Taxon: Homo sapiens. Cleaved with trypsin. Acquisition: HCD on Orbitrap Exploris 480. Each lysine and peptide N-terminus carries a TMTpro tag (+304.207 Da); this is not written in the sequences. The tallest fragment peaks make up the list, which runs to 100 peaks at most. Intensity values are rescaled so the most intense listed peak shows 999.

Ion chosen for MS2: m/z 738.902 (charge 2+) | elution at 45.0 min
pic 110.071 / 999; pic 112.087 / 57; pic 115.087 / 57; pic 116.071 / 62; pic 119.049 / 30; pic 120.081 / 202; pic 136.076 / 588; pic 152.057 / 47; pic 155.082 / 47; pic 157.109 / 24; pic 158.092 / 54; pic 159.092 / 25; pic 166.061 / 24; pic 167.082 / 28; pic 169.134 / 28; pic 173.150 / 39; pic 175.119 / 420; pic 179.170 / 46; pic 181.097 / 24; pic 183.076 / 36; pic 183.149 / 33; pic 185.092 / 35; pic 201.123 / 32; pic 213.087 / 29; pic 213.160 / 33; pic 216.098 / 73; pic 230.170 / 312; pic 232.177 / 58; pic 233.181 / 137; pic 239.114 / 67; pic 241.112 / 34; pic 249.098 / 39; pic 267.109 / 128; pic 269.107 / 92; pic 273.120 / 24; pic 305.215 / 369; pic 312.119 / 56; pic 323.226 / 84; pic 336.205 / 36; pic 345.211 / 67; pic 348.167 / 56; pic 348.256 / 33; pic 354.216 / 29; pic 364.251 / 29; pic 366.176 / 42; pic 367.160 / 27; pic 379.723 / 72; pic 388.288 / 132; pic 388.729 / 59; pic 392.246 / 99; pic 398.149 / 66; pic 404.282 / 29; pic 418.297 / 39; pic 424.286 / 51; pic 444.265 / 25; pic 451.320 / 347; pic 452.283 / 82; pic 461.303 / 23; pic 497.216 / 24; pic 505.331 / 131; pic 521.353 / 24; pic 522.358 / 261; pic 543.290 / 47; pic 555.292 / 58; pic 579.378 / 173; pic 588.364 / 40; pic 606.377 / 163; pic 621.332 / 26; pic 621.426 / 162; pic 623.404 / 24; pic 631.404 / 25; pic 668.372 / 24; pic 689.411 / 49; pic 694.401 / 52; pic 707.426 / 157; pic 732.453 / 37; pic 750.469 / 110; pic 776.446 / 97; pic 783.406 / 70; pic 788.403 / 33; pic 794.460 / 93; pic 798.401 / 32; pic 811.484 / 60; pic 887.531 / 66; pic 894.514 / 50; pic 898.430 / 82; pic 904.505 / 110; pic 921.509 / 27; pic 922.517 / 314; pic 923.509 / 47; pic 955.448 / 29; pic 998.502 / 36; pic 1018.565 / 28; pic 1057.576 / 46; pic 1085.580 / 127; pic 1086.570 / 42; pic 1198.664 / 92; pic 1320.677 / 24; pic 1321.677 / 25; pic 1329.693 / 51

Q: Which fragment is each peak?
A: y1+ at 451.320, y2+ at 522.358, y3+ at 579.378, y4+ at 694.401, y6+ at 922.517, b1+ at 452.283, b2+ at 555.292, b3+ at 668.372, b4+ at 783.406, b5+ at 898.430, b6+ at 955.448, y2-NH3+ at 505.331, y6-H2O+ at 904.505, a1+ at 424.286, immonium F at 120.081, intact tag at 305.215

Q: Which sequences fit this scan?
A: FCLDN(deam)GAK (firm)

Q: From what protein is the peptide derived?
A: Phosphoglycerate kinase 1 (PGK1, P00558), residues 49 to 56.

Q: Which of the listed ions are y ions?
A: y1, y2, y3, y4 and y6.

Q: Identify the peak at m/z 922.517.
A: Ion: y6+. m/z: 922.517. Corresponds to the last 6 residues (LDNGAK), charge 1+.

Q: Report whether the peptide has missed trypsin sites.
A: Zero missed sites.